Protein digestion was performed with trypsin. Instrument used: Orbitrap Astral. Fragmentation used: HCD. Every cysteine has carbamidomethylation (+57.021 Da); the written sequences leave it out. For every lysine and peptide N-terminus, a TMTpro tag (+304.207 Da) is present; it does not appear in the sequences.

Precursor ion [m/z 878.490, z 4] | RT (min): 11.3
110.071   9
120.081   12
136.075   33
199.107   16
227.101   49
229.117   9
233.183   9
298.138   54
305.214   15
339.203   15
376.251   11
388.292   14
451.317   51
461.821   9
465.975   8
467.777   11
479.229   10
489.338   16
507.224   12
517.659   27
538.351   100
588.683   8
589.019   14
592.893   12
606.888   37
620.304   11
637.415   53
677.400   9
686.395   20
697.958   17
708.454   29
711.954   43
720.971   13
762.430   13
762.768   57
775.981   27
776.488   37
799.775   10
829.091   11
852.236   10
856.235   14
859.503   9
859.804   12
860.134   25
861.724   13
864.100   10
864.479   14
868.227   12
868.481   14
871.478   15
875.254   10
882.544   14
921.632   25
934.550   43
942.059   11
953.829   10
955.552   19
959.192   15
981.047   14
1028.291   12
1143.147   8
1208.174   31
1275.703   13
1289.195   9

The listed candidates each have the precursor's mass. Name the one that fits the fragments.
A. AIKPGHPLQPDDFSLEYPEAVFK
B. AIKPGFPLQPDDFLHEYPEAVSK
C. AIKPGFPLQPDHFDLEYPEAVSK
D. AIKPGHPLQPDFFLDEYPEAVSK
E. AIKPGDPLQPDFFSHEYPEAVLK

Candidate D, AIKPGHPLQPDFFLDEYPEAVSK. Matches (b and y ions) = 10 for A, 14 for B, 16 for C, 20 for D and 6 for E.

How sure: 99%
Peak assignments: y2 at 538.351 | internal-PEA at 298.138 | y3 at 637.415 | y1 at 451.317 | internal-PE at 227.101 | y6 at 934.550 | b8²⁺ at 711.954 | b9²⁺ 13C at 776.488 | b6²⁺ at 606.888 | immonium Y at 136.075 | y4 at 708.454 | b9²⁺ at 775.981 | b9³⁺ at 517.659 | b3 at 921.632 | b17³⁺ 13C at 860.134 | b13³⁺ at 686.395 | b12²⁺ at 955.552 | b2 at 489.338 | internal-PE-CO at 199.107 | internal-PLQ at 339.203 | tag ion at 305.214 | b15³⁺ at 762.430 | immonium F at 120.081 | b17³⁺ at 859.804 | internal-PDFF at 507.224 | b1 at 376.251 | y6²⁺ at 467.777 | internal-PDFFL at 620.304 | y20³⁺ at 864.100 | immonium H at 110.071 | internal-LD at 229.117 | b17²⁺ at 1289.195 | b15²⁺ at 1143.147